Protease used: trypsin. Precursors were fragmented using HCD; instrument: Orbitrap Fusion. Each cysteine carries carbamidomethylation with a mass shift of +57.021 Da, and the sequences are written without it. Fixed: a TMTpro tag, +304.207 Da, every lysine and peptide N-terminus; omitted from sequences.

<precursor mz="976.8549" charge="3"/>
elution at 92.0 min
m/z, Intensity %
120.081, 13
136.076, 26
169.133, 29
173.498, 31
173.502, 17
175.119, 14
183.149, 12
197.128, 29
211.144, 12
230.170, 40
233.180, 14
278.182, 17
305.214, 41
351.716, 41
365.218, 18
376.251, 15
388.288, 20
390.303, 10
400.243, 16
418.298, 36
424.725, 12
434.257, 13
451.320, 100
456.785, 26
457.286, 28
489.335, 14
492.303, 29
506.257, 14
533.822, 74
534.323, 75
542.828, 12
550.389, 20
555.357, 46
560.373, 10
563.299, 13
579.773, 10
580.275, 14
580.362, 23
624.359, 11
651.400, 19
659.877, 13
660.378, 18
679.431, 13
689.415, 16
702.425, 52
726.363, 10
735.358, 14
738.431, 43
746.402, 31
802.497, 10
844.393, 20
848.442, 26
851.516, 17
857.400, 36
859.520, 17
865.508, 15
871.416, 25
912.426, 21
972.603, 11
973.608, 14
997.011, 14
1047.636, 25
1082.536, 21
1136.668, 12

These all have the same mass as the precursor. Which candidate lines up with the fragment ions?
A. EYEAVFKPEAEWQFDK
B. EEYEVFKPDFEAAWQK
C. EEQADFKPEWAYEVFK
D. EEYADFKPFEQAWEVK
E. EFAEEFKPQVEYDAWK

It is D, EEYADFKPFEQAWEVK. Series b and y, matched ions: 4 for A, 4 for B, 3 for C, 10 for D and 2 for E.

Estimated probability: 99%
Ion assignments: y1+ = 451.320, cleaved tag = 305.214, b7++ = 746.402, Y immonium = 136.076, b5+ = 912.426, y2+ = 550.389, y4+ = 865.508, b11++ = 997.011, b1+ = 434.257, y3+ = 679.431, F immonium = 120.081, b2+ = 563.299, b3+ = 726.363